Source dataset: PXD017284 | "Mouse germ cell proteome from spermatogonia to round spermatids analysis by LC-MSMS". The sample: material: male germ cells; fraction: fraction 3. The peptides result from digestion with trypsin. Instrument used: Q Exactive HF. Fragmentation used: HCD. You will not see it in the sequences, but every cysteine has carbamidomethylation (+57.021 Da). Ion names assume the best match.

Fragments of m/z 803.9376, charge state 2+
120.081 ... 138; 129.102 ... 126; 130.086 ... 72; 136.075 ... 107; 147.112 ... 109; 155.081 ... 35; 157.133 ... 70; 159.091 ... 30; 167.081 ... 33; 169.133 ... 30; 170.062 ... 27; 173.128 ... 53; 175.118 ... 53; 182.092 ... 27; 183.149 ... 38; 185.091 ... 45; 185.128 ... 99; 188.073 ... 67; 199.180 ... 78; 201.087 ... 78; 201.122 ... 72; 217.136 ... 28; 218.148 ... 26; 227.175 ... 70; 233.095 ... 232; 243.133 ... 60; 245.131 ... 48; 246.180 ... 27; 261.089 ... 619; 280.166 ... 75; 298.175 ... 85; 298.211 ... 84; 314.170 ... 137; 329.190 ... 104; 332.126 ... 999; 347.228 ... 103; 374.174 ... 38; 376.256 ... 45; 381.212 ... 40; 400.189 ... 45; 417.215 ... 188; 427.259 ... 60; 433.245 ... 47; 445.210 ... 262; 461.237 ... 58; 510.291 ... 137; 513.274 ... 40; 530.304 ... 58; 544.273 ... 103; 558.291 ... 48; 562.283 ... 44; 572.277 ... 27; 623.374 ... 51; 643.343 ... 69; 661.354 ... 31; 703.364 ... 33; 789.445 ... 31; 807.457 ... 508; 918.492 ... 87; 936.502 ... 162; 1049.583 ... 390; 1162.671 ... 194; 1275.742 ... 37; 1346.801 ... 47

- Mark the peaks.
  {"332.126": "b3", "261.089": "b2", "807.457": "y7", "1049.583": "y9", "445.210": "b4", "233.095": "a2", "1162.671": "y10", "417.215": "a4", "936.502": "y8", "314.170": "internal-EAL", "510.291": "y4", "129.102": "y1-H2O", "147.112": "y1", "136.075": "immonium Y", "347.228": "y3", "185.128": "internal-AL", "918.492": "y8-H2O", "298.175": "internal-PSL", "298.211": "internal-ALI", "201.087": "internal-EA", "199.180": "internal-LI-CO", "280.166": "internal-PSL-H2O", "130.086": "y1-NH3", "201.122": "internal-SL", "227.175": "internal-LI", "157.133": "internal-AL-CO", "243.133": "internal-LE", "461.237": "internal-PSLY", "173.128": "internal-SL-CO", "623.374": "y5", "558.291": "b5", "1346.801": "y12", "185.091": "internal-PS", "562.283": "internal-PSLYT", "1275.742": "y11", "167.081": "internal-PS-H2O", "661.354": "internal-PSLYTV", "789.445": "y7-H2O", "246.180": "y2"}

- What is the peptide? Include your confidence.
  MEALILEPSLYTVK (confident, 99%)

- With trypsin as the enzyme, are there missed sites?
  None present.

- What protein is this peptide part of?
  Coatomer subunit zeta-1 (Copz1, P61924), residues 1 to 14.

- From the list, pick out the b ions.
  b2, b3, b4 and b5.